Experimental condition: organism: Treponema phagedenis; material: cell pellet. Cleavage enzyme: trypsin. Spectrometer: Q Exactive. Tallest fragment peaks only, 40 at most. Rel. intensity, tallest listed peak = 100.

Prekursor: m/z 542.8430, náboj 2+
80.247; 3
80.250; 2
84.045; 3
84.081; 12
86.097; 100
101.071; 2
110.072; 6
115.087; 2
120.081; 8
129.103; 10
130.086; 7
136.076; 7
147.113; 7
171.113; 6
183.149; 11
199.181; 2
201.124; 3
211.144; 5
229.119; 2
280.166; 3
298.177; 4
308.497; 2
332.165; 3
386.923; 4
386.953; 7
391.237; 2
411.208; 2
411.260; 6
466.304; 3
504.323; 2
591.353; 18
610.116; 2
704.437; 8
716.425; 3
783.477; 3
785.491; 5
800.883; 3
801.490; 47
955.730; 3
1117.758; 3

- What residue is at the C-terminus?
  The residue is lysine (K).

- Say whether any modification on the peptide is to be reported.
  Modifications to report: none.

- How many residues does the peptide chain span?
  10 residues.

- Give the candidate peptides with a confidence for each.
  LGLPLSLMLK (secure)

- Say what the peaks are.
  84.08 is imm K-NH3, 86.10 is imm L/I, 129.10 is y1-H2O, 130.09 is y1-NH3, 147.11 is y1, 171.11 is b2, 183.15 is int(LP-CO), 201.12 is int(LS), 211.14 is int(LP), 280.17 is int(PLS-H2O), 298.18 is int(PLS), 332.17 is int(SLM), 391.24 is y3, 411.26 is int(LPLS), 504.32 is y4, 591.35 is y5, 704.44 is y6, 783.48 is y7-H2O, 801.49 is y7

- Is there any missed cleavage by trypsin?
  No.

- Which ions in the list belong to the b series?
  b2.